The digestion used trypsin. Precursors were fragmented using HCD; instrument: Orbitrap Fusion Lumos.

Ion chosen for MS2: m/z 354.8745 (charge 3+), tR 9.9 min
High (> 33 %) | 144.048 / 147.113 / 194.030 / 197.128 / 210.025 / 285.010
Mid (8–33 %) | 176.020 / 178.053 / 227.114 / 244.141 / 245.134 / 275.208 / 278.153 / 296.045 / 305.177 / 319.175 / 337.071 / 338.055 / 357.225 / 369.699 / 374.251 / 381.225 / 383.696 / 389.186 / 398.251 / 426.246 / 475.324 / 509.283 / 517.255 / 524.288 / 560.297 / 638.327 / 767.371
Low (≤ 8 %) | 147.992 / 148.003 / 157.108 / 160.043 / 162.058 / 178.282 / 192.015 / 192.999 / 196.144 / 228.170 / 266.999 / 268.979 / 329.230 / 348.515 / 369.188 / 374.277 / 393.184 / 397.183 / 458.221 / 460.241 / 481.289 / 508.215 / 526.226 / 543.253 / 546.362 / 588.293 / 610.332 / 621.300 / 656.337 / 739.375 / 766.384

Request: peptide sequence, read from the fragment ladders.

The precursor m/z of 354.8745 at charge 3+ translates to a neutral mass of 1061.602 Da.

y fragments, read from the C-terminus, starting with one water and one proton (19.018):
y1 147.113: +128.095 = K
y2 275.208: +128.095 = K
y3 374.277: +99.069 = V
y4 475.324: +101.047 = T
y5 546.362: +71.038 = A
From the last y ion up to MH+: 516.25 = a gap of unknown composition

b series, read from the N-terminus, beginning at a proton (1.007):
b2 244.141: +243.134 = perhaps D + K, or R + S (order unknown)
b3 357.225: +113.084 = L/I
b4 517.255: +160.030 = C(+57.02)
b5 588.293: +71.038 = A

Sequence with mass gaps: (243.134 Da)LC(+57.02)ATVKK. L stands for leucine or isoleucine, which have the same mass.

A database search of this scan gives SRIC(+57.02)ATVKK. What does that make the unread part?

243.134: SR, 243.133 by calculation
Calculated mass 1061.602 Da; observed 1061.602 Da.

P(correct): 99%
Annotation: 147.113 -> y1, 244.141 -> b2, 357.225 -> b3, 517.255 -> b4, 275.208 -> y2, 227.114 -> b2-NH3, 475.324 -> y4, 560.297 -> a5, 588.293 -> b5, 329.230 -> a3, 374.277 -> y3, 546.362 -> y5